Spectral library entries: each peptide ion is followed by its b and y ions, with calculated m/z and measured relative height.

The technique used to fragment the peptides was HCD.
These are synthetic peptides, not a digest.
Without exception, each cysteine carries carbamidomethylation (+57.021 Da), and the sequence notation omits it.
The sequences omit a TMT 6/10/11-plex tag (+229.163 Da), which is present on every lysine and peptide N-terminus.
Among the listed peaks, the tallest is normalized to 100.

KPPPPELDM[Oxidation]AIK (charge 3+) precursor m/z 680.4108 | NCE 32
BEGIN PEAKS
peak(294.218, 21) "b1++"
peak(342.744, 32) "b2++"
peak(354.220, 2) "y4++"
peak(376.276, 46) "y1+"
peak(391.270, 15) "b3++"
peak(439.797, 6) "b4++"
peak(468.275, 2) "y6++"
peak(489.360, 32) "y2+"
peak(552.845, 54) "b6++"
peak(560.397, 30) "y3+"
peak(581.323, 3) "y8++"
peak(587.428, 100) "b1+"
peak(609.387, 26) "b7++"
peak(629.849, 17) "y9++"
peak(666.900, 62) "b8++"
peak(678.376, 13) "y10++"
peak(684.481, 6) "b2+"
peak(707.432, 12) "y4+"
peak(726.902, 35) "y11++"
peak(740.418, 19) "b9++"
peak(775.936, 11) "b10++"
peak(822.459, 13) "y5+"
peak(832.478, 4) "b11++"
peak(935.543, 6) "y6+"
peak(1064.586, 3) "y7+"
peak(1104.682, 6) "b6+"
peak(1161.639, 10) "y8+"
peak(1217.766, 3) "b7+"
peak(1258.691, 8) "y9+"
peak(1332.793, 2) "b8+"
peak(1355.744, 2) "y10+"
peak(1452.797, 4) "y11+"
END PEAKS

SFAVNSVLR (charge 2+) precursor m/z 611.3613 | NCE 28
BEGIN PEAKS
peak(175.119, 100) "y1+"
peak(288.203, 5) "y2+"
peak(317.202, 36) "b1+"
peak(387.271, 2) "y3+"
peak(464.271, 14) "b2+"
peak(474.303, 5) "y4+"
peak(535.308, 21) "b3+"
peak(588.346, 14) "y5+"
peak(634.376, 25) "b4+"
peak(687.415, 8) "y6+"
peak(748.419, 10) "b5+"
peak(758.452, 15) "y7+"
peak(835.451, 25) "b6+"
peak(905.520, 20) "y8+"
peak(934.520, 35) "b7+"
peak(1047.604, 30) "b8+"
END PEAKS

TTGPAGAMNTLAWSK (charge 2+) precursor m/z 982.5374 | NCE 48
BEGIN PEAKS
peak(331.218, 100) "b1+"
peak(376.276, 56) "y1+"
peak(432.266, 63) "b2+"
peak(463.308, 62) "y2+"
peak(489.287, 76) "b3+"
peak(586.340, 9) "b4+"
peak(649.387, 28) "y3+"
peak(657.377, 37) "b5+"
peak(714.398, 66) "b6+"
peak(720.424, 18) "y4+"
peak(785.435, 56) "b7+"
peak(833.508, 4) "y5+"
peak(916.476, 14) "b8+"
peak(1030.519, 19) "b9+"
peak(1131.567, 6) "b10+"
peak(1244.651, 3) "b11+"
END PEAKS

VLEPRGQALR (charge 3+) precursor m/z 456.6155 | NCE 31
BEGIN PEAKS
peak(175.119, 8) "y1+"
peak(329.239, 6) "b1+"
peak(359.240, 1) "y3+"
peak(399.241, 100) "y7++"
peak(412.763, 2) "b5++"
peak(442.323, 9) "b2+"
peak(505.303, 2) "b7++"
peak(520.304, 2) "y9++"
peak(540.822, 6) "b8++"
peak(544.320, 6) "y5+"
peak(571.365, 40) "b3+"
peak(597.364, 6) "b9++"
END PEAKS

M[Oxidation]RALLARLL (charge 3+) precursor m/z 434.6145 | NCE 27
BEGIN PEAKS
peak(132.102, 33) "y1+"
peak(245.186, 17) "y2+"
peak(267.157, 50) "b2++"
peak(359.218, 50) "b4++"
peak(415.760, 17) "b5++"
peak(463.319, 33) "y8++"
peak(472.324, 100) "y4+"
peak(585.408, 83) "y5+"
peak(698.492, 33) "y6+"
peak(769.529, 33) "y7+"
END PEAKS

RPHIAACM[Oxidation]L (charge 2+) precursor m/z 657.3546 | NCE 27
BEGIN PEAKS
peak(279.137, 25) "y2+"
peak(367.237, 21) "b4++"
peak(386.271, 65) "b1+"
peak(402.756, 26) "b5++"
peak(438.274, 23) "b6++"
peak(439.168, 23) "y3+"
peak(518.290, 64) "b7++"
peak(581.242, 19) "y5+"
peak(591.807, 100) "b8++"
peak(620.383, 18) "b3+"
peak(733.467, 20) "b4+"
peak(804.504, 14) "b5+"
peak(875.541, 11) "b6+"
peak(928.438, 28) "y8+"
peak(1035.572, 12) "b7+"
END PEAKS

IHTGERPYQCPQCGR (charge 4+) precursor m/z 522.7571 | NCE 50
BEGIN PEAKS
peak(175.119, 40) "y1+"
peak(232.140, 20) "y2+"
peak(240.660, 19) "b2++"
peak(291.184, 5) "b3++"
peak(308.514, 2) "b6+++"
peak(309.145, 4) "y5++"
peak(319.695, 4) "b4++"
peak(340.864, 1) "b7+++"
peak(343.254, 100) "b1+"
peak(384.216, 3) "b5++"
peak(392.171, 39) "y3+"
peak(462.267, 9) "b6++"
peak(480.313, 31) "b2+"
peak(510.793, 3) "b7++"
peak(520.230, 23) "y4+"
peak(581.361, 4) "b3+"
peak(592.325, 7) "b8++"
peak(617.282, 48) "y5+"
peak(638.382, 3) "b4+"
peak(656.354, 4) "b9++"
peak(661.298, 2) "y10++"
peak(767.425, 9) "b5+"
peak(777.313, 8) "y6+"
peak(905.372, 2) "y7+"
peak(1068.435, 2) "y8+"
peak(1165.488, 6) "y9+"
END PEAKS

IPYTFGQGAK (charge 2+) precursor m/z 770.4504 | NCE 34
BEGIN PEAKS
peak(343.254, 100) "b1+"
peak(376.276, 13) "y1+"
peak(440.307, 2) "b2+"
peak(447.313, 5) "y2+"
peak(504.334, 17) "y3+"
peak(599.327, 17) "y9++"
peak(603.370, 4) "b3+"
peak(632.393, 7) "y4+"
peak(689.414, 19) "y5+"
peak(704.418, 4) "b4+"
peak(836.483, 14) "y6+"
peak(851.486, 3) "b5+"
peak(908.508, 1) "b6+"
peak(937.530, 12) "y7+"
peak(1036.567, 2) "b7+"
peak(1100.594, 4) "y8+"
peak(1164.625, 2) "b9+"
peak(1197.646, 87) "y9+"
END PEAKS

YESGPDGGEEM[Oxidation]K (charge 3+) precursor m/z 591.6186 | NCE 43
BEGIN PEAKS
peak(262.159, 6) "y2++"
peak(326.681, 2) "y3++"
peak(376.276, 100) "y1+"
peak(522.276, 95) "b2+"
peak(523.311, 34) "y2+"
peak(554.263, 3) "y8++"
peak(609.308, 32) "b3+"
peak(652.354, 21) "y3+"
peak(666.330, 48) "b4+"
peak(763.382, 3) "b5+"
peak(781.396, 6) "y4+"
peak(838.418, 6) "y5+"
peak(878.409, 13) "b6+"
peak(895.439, 5) "y6+"
peak(935.431, 4) "b7+"
peak(992.452, 4) "b8+"
peak(1010.466, 4) "y7+"
END PEAKS